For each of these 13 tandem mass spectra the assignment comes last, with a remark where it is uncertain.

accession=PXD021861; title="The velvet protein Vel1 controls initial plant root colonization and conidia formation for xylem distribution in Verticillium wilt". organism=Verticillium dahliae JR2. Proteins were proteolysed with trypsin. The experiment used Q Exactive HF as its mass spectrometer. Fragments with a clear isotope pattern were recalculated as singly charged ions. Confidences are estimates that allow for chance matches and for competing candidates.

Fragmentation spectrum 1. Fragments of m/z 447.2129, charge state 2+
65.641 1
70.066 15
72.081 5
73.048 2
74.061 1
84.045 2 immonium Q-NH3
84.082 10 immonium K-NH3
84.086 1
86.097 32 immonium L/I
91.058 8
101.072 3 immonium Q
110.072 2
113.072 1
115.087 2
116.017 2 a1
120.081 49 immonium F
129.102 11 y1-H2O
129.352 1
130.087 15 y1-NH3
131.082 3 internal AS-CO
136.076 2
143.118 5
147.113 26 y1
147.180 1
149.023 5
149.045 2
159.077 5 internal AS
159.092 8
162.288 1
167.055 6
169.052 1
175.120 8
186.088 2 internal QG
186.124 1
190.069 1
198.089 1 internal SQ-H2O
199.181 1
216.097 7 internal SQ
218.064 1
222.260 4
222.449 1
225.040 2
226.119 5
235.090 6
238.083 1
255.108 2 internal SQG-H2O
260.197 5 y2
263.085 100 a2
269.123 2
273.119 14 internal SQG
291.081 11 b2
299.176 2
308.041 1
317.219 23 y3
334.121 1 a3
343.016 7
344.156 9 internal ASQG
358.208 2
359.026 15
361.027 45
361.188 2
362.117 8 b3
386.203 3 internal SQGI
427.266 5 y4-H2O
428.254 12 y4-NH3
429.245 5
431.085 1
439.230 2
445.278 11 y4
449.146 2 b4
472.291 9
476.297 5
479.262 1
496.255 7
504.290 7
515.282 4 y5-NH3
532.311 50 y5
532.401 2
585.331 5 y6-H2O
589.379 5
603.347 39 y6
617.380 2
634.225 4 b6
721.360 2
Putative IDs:
1. C[+39.9949]FASQGIK, probability 0.75

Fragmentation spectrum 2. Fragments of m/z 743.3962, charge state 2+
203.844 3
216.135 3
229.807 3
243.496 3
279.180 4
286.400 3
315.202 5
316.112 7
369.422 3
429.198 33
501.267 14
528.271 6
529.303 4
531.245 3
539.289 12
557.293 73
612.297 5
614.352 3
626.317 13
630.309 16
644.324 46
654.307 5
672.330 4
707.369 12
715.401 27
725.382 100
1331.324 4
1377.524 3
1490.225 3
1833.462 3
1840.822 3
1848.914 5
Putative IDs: unknown

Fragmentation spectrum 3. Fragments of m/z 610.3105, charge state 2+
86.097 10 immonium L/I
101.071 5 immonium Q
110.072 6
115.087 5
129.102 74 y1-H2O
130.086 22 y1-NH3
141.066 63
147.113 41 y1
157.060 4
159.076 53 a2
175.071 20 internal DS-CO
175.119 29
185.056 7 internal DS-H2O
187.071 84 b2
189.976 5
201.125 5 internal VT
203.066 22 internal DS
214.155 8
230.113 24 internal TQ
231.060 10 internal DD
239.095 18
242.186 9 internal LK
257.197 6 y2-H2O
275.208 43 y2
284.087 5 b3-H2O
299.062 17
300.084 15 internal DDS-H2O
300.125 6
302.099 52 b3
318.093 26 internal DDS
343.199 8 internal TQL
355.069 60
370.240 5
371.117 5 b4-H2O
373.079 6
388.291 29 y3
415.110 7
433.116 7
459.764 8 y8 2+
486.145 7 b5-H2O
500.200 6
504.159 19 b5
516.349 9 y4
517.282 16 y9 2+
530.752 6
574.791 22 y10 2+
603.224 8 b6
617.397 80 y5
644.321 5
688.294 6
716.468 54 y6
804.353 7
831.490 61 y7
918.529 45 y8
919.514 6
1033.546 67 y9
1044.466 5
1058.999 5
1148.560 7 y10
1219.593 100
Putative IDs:
1. ADDSDVTQLKK, probability 0.99

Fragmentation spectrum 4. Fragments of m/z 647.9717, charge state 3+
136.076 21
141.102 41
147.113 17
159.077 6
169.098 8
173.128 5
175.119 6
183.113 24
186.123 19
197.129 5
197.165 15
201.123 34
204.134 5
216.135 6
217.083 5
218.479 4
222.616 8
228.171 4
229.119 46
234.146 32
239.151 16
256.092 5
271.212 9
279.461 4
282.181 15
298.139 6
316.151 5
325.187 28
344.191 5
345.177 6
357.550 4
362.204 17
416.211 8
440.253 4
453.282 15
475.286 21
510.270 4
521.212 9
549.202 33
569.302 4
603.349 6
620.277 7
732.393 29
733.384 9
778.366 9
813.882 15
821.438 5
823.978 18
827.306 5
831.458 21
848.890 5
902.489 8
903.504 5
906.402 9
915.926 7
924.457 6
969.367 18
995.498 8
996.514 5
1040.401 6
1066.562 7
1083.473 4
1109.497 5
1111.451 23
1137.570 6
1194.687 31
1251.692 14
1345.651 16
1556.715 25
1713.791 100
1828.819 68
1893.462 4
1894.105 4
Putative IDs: no reliable match

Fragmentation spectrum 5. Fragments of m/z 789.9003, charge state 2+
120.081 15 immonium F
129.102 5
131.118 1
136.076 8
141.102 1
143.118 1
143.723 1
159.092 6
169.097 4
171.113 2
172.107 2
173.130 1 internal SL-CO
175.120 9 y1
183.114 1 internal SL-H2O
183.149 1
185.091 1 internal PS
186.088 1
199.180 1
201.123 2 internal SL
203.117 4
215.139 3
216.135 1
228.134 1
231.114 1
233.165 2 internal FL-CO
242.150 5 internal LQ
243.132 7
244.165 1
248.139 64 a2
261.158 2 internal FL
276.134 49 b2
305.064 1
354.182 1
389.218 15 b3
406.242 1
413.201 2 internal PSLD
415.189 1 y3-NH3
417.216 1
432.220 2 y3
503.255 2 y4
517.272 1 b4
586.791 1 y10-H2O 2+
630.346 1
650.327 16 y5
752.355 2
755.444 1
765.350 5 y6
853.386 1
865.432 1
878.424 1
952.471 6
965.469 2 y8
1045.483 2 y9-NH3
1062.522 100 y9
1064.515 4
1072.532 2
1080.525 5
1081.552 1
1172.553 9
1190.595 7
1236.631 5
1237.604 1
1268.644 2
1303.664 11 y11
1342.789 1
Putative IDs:
1. [+57.0215]-AFLQPSLDFAQER, probability 0.70

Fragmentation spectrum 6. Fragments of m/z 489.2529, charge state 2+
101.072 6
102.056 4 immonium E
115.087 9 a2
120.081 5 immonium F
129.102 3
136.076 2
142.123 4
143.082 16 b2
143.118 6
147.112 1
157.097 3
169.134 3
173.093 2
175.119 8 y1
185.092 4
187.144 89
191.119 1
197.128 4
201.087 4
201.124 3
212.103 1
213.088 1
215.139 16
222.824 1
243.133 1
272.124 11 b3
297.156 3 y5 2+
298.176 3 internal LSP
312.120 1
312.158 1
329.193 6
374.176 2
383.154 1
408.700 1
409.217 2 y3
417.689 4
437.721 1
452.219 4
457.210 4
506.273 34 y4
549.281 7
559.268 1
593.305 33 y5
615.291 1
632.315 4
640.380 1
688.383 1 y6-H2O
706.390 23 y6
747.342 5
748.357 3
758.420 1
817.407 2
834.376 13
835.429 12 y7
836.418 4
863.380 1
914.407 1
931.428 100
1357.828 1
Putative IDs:
1. AAELSPSFR, probability 0.90

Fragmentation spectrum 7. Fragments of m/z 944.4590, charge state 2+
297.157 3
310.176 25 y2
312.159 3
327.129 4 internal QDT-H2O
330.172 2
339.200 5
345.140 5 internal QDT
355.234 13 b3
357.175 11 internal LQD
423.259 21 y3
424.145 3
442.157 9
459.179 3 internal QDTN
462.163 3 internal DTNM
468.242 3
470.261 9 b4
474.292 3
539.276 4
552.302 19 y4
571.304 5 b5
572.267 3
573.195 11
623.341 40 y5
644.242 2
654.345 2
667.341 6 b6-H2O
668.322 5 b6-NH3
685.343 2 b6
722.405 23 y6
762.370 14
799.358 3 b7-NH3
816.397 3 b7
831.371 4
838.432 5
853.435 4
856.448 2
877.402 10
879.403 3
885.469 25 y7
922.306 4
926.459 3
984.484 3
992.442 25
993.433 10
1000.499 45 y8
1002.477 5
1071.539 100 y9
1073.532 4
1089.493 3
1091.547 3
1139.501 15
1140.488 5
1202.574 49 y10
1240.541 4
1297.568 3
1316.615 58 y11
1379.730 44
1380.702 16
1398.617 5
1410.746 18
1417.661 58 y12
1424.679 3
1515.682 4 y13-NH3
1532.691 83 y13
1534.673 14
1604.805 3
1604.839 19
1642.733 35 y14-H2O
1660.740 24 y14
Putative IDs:
1. LLQDTNMADYVAELYK selected as M+1, probability 0.90

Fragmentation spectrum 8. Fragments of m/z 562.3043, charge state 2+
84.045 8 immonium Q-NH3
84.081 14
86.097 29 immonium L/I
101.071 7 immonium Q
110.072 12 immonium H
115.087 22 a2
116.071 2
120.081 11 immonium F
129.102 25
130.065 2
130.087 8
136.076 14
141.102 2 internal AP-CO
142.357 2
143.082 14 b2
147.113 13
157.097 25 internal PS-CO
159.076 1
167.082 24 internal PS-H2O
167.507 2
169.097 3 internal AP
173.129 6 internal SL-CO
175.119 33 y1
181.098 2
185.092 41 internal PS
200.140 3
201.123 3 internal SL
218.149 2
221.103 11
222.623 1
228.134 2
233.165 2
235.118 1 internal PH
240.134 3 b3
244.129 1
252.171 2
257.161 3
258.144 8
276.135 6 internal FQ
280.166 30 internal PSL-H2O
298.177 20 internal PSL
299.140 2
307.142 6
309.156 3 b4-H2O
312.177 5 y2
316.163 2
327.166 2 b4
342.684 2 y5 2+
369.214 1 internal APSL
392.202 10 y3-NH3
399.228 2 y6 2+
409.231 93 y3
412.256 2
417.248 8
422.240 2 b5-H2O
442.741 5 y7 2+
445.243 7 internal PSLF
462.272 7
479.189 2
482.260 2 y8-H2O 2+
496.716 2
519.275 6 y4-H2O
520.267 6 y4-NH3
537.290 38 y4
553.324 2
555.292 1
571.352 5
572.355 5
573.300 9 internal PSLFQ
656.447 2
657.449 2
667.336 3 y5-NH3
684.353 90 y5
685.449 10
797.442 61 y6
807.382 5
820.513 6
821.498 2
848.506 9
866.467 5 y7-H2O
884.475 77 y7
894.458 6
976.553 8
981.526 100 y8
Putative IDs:
1. AAPSLFQPHR, probability 0.99

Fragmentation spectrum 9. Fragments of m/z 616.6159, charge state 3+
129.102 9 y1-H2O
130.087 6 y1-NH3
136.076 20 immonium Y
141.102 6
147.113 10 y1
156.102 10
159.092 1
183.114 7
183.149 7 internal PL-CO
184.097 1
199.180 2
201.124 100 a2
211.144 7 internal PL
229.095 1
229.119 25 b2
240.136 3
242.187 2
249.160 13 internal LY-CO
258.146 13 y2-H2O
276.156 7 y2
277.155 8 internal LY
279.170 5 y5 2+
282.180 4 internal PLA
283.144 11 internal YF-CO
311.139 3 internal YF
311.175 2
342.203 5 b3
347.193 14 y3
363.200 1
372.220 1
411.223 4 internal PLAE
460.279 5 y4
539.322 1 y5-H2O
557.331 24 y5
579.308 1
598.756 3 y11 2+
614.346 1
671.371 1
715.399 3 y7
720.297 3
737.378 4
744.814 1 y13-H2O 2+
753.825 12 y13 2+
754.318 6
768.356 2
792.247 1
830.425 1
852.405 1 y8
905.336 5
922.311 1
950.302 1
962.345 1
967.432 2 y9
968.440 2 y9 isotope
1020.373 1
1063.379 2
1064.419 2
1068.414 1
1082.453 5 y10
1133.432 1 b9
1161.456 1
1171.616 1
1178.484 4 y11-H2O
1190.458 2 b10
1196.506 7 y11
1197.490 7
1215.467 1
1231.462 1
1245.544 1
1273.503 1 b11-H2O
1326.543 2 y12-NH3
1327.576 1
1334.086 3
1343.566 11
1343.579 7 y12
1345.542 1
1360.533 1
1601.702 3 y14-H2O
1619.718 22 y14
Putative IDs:
1. DILYFNDDDGTPLAEK + a sodium ion in place of a proton (+21.982 Da) (site open), probability 0.90

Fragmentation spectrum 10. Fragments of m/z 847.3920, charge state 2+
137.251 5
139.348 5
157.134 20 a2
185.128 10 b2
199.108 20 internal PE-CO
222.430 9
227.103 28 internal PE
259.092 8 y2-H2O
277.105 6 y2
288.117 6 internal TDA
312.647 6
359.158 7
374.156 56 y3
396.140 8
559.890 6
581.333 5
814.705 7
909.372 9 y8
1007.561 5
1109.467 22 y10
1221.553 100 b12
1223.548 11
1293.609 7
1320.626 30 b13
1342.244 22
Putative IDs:
1. AITDAIEAGELDVPEE and a sodium ion in place of a proton (+21.982 Da), position not fixed by the fragments, probability 0.40

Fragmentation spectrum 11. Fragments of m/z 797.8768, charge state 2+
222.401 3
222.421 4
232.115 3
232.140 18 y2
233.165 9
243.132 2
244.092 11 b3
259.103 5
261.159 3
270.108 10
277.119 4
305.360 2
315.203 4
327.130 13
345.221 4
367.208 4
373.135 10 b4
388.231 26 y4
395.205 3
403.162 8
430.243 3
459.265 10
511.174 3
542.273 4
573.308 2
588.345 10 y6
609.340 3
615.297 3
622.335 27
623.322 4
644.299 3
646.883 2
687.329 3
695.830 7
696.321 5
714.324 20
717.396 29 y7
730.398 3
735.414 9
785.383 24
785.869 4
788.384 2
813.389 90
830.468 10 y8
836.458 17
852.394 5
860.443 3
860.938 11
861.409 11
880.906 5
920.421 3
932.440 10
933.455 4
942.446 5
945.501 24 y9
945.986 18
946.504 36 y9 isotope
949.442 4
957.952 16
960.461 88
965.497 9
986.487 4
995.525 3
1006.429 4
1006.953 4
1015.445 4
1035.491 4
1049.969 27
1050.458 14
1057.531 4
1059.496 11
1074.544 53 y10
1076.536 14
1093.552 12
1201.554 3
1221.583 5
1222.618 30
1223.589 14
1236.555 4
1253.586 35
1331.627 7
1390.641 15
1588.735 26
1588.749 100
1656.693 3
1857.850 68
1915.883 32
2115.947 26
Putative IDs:
1. GDAEFEDLETVGVGR selected as M+1, probability 0.99

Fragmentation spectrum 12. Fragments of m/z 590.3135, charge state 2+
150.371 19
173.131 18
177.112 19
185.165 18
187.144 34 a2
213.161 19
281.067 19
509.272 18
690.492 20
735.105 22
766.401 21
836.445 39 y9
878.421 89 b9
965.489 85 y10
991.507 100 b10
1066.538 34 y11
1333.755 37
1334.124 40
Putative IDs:
1. ITEAGGVVELVA plus a sodium ion in place of a proton (+21.982 Da), site not determined, probability 0.40

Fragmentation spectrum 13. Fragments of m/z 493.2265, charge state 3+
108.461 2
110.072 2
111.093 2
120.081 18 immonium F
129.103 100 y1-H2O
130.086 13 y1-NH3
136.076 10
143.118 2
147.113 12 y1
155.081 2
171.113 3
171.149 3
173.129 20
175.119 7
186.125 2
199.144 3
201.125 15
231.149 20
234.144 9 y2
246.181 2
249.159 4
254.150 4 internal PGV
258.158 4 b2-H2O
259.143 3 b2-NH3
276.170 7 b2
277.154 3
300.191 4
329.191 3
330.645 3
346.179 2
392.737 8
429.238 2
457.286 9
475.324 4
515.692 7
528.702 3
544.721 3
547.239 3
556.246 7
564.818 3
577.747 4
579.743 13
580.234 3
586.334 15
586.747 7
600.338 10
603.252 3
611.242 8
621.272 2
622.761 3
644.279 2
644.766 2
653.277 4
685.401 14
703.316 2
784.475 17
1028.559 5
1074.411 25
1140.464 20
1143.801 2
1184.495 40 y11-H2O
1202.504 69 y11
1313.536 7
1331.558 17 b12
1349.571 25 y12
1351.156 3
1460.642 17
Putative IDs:
1. KFPGVC[+57.0215]ESTSLSK, carrying a calcium ion in place of two protons (+37.947 Da) at an undetermined site, probability 0.35